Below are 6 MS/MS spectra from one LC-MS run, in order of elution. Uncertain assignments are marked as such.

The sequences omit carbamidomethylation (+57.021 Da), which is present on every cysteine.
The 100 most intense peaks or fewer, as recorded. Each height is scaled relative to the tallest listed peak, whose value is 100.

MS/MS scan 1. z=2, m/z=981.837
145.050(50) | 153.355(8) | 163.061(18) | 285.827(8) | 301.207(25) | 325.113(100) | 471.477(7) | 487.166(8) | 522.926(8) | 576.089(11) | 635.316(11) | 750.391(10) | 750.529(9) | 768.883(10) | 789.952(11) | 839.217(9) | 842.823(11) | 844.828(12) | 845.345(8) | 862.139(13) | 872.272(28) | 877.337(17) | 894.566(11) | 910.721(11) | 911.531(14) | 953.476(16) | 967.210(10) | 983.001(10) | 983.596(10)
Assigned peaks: nothing assigned
Proposed sequence: unidentified

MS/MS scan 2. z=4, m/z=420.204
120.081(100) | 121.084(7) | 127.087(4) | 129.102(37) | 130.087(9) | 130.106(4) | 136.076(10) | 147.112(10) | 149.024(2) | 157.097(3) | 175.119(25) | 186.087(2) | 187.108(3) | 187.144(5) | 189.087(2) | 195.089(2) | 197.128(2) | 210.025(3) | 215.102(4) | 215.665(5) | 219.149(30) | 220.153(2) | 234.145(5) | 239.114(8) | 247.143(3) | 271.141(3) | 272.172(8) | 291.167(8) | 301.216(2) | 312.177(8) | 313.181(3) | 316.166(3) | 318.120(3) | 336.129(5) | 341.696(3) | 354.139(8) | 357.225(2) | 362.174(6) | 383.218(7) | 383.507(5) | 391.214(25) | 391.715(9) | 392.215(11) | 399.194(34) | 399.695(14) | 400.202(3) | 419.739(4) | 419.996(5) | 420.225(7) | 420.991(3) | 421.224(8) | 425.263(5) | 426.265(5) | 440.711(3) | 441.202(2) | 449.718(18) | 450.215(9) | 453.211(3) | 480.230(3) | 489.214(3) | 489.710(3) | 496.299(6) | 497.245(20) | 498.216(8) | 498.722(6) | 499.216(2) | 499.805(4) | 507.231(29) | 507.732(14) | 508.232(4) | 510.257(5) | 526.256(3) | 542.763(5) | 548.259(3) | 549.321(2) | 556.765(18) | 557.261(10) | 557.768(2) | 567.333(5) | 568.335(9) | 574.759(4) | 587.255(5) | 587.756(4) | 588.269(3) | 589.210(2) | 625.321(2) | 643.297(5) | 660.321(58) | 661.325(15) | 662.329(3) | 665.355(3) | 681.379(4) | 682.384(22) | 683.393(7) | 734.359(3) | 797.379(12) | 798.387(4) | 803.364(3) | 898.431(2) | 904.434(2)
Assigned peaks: y_1 147.112; y_2 234.145; y_3 291.167; y_12^2 660.321; b_5 589.210; b_10^2 587.255; y_1-18 129.102; y_1-17 130.087; y_1-18 13C 130.106; b_10^2 13C 587.756
Proposed sequence: DDKDDNQKVDLTGSK (fair)
Apparently also in the isolation window: FVDTHYNAHR, charge 3, m/z 420.54; its peaks: y_1 175.119; b_2 247.143; y_2 312.177; b_3 362.174; y_3 383.218; y_6 797.379; y_7 898.431

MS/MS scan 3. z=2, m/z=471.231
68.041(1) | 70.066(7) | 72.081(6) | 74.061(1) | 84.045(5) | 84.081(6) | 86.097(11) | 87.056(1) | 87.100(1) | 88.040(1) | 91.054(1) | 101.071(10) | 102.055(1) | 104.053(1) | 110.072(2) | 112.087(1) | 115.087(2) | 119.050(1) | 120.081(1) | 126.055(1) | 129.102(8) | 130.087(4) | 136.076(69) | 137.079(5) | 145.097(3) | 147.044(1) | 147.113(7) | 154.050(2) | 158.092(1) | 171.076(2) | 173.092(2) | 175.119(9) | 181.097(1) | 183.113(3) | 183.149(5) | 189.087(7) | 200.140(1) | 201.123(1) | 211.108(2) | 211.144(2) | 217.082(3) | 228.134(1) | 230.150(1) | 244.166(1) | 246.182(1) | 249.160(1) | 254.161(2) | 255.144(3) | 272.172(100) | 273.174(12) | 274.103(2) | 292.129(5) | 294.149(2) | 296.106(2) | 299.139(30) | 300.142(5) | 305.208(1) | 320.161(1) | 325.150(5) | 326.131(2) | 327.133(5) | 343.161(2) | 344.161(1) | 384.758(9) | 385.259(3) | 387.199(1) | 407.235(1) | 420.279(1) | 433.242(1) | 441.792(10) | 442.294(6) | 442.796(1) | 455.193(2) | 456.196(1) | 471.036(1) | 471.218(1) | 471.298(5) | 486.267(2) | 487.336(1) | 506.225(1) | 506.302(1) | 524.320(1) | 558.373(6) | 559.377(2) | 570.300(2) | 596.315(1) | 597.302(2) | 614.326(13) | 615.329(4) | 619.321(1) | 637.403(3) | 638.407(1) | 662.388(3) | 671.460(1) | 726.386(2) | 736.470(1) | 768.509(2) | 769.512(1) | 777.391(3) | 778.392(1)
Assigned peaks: nothing assigned
Proposed sequence: no confident match

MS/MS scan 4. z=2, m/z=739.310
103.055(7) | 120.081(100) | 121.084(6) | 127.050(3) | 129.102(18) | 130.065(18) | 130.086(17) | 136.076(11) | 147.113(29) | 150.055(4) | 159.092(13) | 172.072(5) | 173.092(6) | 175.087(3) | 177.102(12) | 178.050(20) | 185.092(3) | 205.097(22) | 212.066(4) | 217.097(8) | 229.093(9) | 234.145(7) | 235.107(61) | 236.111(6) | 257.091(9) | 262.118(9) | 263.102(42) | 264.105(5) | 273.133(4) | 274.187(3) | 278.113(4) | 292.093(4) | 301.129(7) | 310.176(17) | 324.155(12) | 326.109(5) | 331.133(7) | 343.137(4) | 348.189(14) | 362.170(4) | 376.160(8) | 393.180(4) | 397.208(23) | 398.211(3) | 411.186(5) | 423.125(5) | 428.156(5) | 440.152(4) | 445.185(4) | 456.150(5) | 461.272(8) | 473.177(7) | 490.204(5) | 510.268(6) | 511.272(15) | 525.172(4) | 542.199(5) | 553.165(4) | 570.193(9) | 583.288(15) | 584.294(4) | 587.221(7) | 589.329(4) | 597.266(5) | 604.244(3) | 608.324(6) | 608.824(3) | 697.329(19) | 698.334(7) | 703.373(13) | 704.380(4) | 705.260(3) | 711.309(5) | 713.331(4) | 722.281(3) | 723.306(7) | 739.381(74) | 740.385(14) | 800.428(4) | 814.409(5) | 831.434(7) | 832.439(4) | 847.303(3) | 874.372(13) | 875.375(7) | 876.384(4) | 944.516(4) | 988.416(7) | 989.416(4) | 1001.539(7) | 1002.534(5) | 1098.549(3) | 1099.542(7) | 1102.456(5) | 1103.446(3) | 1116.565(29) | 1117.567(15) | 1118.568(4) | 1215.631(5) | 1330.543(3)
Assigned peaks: nothing assigned
Proposed sequence: unidentified
Seems to contain ions of: DFVDGLQNQINSK, charge 2, m/z 739.37; its peaks: y_1 147.113; y_2 234.145; b_2 263.102; y_3 348.189; b_3 362.170; y_4 461.272; y_5 589.329; y_6 703.373; y_7 831.434; y_8 944.516; y_9 1001.539; y_10 1116.565; y_11 1215.631

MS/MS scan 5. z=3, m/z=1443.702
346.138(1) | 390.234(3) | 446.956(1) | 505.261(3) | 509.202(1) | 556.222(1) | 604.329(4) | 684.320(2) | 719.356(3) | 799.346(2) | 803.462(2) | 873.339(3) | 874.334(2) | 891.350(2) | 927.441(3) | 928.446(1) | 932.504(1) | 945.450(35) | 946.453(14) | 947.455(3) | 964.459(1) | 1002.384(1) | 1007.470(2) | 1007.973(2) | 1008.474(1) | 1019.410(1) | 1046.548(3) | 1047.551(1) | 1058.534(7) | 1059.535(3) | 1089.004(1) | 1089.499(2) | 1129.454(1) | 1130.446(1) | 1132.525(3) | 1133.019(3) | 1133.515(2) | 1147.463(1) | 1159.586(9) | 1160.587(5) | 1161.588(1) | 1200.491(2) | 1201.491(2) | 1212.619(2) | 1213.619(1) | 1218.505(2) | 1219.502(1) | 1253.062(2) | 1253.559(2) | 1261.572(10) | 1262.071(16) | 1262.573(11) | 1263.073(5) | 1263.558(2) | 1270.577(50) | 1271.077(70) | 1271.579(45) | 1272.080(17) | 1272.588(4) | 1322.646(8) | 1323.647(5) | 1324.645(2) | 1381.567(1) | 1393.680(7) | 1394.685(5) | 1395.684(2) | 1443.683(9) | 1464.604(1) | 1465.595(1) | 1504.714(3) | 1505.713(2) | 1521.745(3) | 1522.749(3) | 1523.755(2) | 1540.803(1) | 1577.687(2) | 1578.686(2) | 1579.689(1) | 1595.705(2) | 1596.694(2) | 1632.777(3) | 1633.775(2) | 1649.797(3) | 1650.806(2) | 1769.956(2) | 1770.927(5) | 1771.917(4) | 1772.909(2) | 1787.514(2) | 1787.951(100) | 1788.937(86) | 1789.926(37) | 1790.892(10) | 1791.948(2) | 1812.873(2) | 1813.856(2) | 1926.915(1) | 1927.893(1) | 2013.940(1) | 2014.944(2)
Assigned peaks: nothing assigned
Proposed sequence: unidentified

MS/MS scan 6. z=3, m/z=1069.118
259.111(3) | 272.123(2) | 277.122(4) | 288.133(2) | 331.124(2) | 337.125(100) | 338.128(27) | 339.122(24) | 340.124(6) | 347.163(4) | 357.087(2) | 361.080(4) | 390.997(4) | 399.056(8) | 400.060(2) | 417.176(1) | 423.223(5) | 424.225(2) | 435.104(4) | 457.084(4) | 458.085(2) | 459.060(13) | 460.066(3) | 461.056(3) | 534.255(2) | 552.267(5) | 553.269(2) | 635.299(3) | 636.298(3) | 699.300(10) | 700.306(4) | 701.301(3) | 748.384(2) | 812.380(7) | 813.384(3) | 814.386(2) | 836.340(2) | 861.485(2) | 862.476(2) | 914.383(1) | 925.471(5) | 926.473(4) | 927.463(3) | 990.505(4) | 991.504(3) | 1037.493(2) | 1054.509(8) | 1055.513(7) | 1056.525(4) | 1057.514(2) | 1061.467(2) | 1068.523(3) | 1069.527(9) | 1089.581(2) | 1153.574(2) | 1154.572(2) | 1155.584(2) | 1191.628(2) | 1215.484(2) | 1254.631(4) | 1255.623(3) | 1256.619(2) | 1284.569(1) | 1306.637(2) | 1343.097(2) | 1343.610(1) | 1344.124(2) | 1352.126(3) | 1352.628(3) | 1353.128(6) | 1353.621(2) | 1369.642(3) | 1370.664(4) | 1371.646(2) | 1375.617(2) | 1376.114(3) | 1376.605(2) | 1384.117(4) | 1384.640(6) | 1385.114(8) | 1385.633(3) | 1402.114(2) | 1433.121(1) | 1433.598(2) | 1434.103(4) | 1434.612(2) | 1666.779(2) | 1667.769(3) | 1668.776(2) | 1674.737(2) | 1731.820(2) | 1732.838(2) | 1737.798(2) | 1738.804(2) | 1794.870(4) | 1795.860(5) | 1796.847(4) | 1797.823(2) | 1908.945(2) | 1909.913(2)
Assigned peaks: nothing assigned
Proposed sequence: not identified

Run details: Sample: Segatella baroniae B14. Sample conditions: strain: B14; material: cells; medium: M2-B. The digest was prepared with trypsin. Spectra were acquired by HCD fragmentation; the instrument was Q Exactive HF.